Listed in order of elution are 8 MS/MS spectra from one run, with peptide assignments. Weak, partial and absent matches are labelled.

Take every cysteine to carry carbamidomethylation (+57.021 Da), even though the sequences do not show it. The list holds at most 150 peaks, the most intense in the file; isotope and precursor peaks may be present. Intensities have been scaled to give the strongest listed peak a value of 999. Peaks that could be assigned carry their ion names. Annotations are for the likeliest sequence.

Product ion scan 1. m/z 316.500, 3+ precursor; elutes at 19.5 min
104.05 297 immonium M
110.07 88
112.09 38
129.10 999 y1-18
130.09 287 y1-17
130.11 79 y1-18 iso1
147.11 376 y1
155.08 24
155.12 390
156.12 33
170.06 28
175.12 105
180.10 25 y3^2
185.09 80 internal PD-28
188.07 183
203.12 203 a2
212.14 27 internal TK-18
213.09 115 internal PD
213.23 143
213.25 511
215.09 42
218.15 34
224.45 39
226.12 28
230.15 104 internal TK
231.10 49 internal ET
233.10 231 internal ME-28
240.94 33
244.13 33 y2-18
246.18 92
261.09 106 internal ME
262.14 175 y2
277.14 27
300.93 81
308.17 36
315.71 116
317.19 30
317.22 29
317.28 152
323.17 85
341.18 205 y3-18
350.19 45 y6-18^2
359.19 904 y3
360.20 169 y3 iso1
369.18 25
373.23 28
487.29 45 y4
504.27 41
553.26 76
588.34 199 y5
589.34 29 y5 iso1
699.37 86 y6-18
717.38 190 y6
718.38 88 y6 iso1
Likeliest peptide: VMETKPDK [99%]
Explained intensity: 67%
Cleavages seen: 6 of 7

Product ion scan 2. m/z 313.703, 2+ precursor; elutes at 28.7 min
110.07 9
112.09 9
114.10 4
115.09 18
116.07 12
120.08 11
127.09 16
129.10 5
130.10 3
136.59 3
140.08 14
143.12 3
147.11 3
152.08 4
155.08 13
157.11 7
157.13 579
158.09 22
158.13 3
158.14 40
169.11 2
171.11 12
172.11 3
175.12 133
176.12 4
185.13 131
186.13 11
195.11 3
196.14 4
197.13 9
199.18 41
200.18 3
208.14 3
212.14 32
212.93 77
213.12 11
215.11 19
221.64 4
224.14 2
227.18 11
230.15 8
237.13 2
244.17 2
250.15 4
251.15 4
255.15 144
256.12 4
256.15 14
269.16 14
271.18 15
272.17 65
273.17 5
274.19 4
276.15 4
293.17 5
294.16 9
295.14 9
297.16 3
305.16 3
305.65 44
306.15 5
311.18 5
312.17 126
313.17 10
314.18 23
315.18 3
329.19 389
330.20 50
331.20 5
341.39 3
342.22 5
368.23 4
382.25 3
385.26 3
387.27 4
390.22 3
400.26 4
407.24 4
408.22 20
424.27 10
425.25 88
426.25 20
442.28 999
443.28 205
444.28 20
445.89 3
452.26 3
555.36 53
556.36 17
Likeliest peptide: unidentified

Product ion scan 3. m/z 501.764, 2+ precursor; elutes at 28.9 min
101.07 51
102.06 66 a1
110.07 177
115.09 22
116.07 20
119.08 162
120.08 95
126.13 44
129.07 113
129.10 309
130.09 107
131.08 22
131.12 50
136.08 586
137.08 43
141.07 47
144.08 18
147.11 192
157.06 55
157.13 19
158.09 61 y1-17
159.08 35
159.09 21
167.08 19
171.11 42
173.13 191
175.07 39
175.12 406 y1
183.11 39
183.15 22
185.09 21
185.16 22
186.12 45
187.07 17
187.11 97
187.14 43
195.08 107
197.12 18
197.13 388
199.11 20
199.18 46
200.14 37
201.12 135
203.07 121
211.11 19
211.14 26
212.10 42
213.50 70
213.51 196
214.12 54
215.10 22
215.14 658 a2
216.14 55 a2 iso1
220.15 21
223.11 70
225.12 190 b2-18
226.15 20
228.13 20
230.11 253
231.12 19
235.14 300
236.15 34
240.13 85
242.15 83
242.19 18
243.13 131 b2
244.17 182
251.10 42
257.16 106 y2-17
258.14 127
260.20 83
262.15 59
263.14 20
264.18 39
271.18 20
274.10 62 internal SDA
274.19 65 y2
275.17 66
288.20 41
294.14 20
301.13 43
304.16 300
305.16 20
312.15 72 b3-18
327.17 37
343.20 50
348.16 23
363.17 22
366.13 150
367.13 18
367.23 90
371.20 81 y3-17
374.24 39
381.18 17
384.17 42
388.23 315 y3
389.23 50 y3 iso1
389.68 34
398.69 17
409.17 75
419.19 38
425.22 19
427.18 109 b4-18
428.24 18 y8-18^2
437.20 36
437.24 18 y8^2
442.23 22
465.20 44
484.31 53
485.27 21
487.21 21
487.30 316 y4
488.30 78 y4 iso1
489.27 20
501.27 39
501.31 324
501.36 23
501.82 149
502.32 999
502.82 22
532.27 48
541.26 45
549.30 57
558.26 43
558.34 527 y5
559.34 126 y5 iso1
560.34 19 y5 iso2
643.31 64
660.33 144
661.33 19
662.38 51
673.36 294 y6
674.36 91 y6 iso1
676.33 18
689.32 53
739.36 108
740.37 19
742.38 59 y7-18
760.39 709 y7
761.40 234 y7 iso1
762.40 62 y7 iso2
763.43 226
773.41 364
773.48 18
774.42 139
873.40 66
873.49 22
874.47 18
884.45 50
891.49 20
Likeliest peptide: ELSDAVNVR [99%]
Explained intensity: 33%
Cleavages seen: 8 of 8
Probably co-isolated: TQLQLDER, 2+, precursor 501.76. Ions: 230.11 -> b2, 304.16 -> y2, 343.20 -> b3, 419.19 -> y3, 532.27 -> y4, 660.33 -> y5, 773.41 -> y6

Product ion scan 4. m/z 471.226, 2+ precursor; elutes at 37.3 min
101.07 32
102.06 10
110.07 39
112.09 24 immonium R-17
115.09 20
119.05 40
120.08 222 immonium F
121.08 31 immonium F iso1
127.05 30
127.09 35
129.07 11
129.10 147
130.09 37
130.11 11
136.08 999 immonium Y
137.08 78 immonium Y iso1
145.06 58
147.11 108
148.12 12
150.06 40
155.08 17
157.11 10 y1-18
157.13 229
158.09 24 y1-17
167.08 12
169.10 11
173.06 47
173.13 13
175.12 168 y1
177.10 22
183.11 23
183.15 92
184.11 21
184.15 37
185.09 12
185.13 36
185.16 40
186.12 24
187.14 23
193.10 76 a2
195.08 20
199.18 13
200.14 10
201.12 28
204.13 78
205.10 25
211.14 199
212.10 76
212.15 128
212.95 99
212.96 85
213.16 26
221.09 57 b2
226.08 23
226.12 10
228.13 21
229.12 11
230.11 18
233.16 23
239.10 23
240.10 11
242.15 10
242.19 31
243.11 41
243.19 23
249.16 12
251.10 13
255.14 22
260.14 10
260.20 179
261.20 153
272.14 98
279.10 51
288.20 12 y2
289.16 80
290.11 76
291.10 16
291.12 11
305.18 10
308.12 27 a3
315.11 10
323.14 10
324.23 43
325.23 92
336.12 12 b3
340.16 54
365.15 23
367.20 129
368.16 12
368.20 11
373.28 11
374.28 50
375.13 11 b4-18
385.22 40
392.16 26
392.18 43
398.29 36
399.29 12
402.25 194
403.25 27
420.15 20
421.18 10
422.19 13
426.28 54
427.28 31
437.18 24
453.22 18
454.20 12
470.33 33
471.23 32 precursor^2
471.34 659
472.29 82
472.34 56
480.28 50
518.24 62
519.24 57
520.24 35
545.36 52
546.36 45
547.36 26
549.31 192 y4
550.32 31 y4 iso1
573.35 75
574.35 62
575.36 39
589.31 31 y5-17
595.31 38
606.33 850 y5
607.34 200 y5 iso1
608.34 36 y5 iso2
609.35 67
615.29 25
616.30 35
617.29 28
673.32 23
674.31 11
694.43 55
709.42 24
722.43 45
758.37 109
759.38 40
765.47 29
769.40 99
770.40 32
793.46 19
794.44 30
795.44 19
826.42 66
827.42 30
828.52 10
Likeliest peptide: GYDGNFLR [45%]

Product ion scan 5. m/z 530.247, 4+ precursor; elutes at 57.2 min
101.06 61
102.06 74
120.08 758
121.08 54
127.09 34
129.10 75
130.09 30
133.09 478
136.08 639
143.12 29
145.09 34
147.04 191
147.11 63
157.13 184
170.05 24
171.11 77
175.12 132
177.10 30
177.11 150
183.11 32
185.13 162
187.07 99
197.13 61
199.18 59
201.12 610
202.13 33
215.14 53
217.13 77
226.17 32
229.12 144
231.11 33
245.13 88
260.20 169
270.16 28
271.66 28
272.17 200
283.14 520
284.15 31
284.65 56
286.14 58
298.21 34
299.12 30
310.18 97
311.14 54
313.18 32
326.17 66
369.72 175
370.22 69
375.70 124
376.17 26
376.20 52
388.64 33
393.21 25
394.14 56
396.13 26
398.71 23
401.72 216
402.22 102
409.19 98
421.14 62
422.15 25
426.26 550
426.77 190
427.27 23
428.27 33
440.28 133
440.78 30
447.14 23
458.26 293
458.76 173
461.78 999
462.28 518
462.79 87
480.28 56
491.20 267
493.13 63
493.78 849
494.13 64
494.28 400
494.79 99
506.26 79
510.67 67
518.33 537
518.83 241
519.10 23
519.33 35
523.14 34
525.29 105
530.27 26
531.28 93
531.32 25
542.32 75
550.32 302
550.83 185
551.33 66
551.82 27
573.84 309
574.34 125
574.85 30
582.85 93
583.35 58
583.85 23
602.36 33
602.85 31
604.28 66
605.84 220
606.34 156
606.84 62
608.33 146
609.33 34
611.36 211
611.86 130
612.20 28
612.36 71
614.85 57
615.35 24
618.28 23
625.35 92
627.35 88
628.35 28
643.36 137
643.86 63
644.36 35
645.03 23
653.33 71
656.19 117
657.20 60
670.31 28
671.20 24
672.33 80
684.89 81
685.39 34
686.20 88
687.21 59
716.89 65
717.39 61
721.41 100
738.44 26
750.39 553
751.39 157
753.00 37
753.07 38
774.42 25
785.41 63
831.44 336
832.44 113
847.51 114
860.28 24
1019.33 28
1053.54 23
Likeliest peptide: no confident match

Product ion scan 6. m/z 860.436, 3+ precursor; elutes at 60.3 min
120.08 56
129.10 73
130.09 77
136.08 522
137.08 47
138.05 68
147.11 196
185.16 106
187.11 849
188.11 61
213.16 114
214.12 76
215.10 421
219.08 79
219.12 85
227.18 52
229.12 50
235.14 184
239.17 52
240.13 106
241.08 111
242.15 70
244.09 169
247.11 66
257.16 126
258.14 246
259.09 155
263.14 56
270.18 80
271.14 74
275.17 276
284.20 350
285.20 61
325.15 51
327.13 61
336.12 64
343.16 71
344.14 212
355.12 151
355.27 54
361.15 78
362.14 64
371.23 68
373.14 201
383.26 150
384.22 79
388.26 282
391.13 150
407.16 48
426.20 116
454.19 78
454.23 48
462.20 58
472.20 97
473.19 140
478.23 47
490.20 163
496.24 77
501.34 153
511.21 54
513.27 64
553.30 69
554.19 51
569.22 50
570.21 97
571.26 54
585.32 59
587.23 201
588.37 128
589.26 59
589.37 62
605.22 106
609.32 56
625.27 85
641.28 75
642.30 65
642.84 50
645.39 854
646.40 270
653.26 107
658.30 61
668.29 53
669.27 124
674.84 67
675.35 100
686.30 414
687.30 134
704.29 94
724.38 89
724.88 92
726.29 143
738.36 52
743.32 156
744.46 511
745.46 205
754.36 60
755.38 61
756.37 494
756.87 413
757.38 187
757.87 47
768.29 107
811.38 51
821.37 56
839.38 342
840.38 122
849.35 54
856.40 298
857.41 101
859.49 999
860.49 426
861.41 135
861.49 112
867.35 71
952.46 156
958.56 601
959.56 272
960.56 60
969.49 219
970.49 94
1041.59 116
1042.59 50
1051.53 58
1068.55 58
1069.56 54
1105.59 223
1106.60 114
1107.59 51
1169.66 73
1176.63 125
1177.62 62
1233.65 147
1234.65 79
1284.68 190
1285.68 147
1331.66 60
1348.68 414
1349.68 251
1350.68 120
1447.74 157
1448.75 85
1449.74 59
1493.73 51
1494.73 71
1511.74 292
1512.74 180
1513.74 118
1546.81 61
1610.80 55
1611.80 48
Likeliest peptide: unknown

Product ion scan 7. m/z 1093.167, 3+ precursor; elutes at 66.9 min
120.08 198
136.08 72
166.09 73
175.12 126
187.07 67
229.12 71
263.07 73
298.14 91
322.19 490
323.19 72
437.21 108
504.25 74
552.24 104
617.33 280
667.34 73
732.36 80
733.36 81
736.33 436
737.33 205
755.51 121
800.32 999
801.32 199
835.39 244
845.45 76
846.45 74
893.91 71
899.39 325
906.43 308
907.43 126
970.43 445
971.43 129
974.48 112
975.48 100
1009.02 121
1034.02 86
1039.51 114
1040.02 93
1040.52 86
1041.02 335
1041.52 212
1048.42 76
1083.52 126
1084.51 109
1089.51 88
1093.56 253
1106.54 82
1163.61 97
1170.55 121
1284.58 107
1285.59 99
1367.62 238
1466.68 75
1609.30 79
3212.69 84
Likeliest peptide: unassigned

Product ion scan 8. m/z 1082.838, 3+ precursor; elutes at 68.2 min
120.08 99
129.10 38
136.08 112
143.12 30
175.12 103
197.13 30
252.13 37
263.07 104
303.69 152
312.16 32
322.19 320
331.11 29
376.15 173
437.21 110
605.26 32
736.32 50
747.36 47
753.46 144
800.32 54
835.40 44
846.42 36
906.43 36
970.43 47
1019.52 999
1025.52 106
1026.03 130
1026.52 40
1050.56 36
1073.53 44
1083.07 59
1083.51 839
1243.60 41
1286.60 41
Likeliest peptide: unassigned

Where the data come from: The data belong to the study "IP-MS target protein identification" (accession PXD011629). Conditions of this sample: material: SDS-PAGE gel band of immunoprecipitate; treatment: immunoprecipitation with monoclonal antibody; extract: antibody pull-down, in-gel digest. The protease used was trypsin. Fragmentation = HCD.